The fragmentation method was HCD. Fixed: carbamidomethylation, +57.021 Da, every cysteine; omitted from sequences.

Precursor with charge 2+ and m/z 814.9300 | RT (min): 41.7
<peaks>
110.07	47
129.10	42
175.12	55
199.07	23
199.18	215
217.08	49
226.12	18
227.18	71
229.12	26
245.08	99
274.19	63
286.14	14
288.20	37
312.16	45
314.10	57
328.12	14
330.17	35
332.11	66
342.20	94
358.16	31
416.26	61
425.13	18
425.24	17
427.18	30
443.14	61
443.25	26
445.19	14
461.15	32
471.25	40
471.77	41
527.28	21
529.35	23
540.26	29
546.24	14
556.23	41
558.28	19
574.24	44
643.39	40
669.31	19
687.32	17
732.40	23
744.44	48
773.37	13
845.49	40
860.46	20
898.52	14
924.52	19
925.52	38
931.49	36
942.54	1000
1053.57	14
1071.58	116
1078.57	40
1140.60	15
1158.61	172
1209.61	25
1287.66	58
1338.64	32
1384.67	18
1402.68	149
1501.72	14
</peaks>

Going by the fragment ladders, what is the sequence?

Charge 2+ and m/z 814.9300 put the neutral mass of the precursor at 1627.845 Da.

From a start of water plus a proton (19.018), the y ions read from the C-terminal end:
y1 175.12: +156.10 = R
y2 288.20: +113.08 = L/I
y3 416.26: +128.06 = Q
y4 529.35: +113.09 = L/I
y5 643.39: +114.04 = N
y6 744.44: +101.05 = T
y7 845.49: +101.05 = T
y8 942.54: +97.05 = P
y9 1071.58: +129.04 = E
y10 1158.61: +87.03 = S
y11 1287.66: +129.05 = E
y12 1402.68: +115.02 = D
Taking the last y ion from MH+ leaves 226.17 = tentatively L/I + L/I

b series, read from the N-terminus, starting from a proton (1.007):
b2 227.18: +226.17 = tentatively L/I + L/I
b3 342.20: +115.02 = D
b4 471.25: +129.05 = E
b5 558.28: +87.03 = S
b6 687.32: +129.04 = E

Putting the steps together: [226.17]DESEPTTNLQLR. This is not a full sequence. L stands for leucine or isoleucine, which have the same mass.

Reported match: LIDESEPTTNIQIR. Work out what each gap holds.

226.17 = LI (calculated 226.168)
Whole peptide: calculated 1627.842 Da, measured 1627.845.

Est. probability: 0.99
Fragment annotation: y1 = 175.12 | internal ES-H2O = 199.07 | a2 = 199.18 | internal ES = 217.08 | b2 = 227.18 | internal ID = 229.12 | internal DE = 245.08 | y2 = 288.20 | internal DES-H2O = 314.10 | internal DES = 332.11 | b3 = 342.20 | internal IDE = 358.16 | y3 = 416.26 | a4 = 443.25 | internal IDES = 445.19 | internal DESE = 461.15 | b4 = 471.25 | y8(2+) = 471.77 | internal PTTNI = 527.28 | y4 = 529.35 | b5-H2O = 540.26 | b5 = 558.28 | y5 = 643.39 | b6-H2O = 669.31 | b6 = 687.32 | y6 = 744.44 | y7 = 845.49 | y8-H2O = 924.52 | y8 = 942.54 | y9-H2O = 1053.57 | y9 = 1071.58 | y10-H2O = 1140.60 | y10 = 1158.61 | y11 = 1287.66 | y12-H2O = 1384.67 | y12 = 1402.68